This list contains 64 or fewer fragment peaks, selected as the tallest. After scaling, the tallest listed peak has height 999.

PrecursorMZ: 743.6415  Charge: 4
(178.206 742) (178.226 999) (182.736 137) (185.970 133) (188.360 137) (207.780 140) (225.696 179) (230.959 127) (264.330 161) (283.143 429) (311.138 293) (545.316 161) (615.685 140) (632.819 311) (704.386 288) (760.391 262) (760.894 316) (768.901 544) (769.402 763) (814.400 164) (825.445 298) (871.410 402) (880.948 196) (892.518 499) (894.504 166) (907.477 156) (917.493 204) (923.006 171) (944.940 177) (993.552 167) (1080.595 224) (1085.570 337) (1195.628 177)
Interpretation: FYISK[+114.0429]GAVVDQLGGDLNSTPLHWAIR
Assignment confidence: probable, 90%
Mods: a diglycine remnant of ubiquitin on K5 | Calculated mass: 2970.5352 Da | Error: +0.6 ppm | Intensity explained: 43% | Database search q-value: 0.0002 | Species: Homo sapiens | Measured neutral mass: 2970.537 Da
Peaks accounted for:
y14++ iso1	769.402
y14++	768.901
y7+	892.518
a2+	283.143
y14-NH3++ iso1	760.894
y15++	825.445
b2+	311.138
y14-NH3++	760.391
y9+	1080.595
b16-NH3++	880.948
y8+	993.552
y4+	545.316

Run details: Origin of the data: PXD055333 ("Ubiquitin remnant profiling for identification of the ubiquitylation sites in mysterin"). Derived from Homo sapiens. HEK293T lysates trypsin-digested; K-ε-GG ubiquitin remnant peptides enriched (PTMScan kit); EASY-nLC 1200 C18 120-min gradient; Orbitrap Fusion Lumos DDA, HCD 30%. The sample: strain: HEK293T; material: cells; genotype: mysterin ATPase mutant (K2426A/K2775A) overexpression; extract: K-ε-GG ubiquitin remnant peptide enrichment. Cleavage enzyme: trypsin. The spectra come from Orbitrap Fusion Lumos, and fragmentation was by HCD.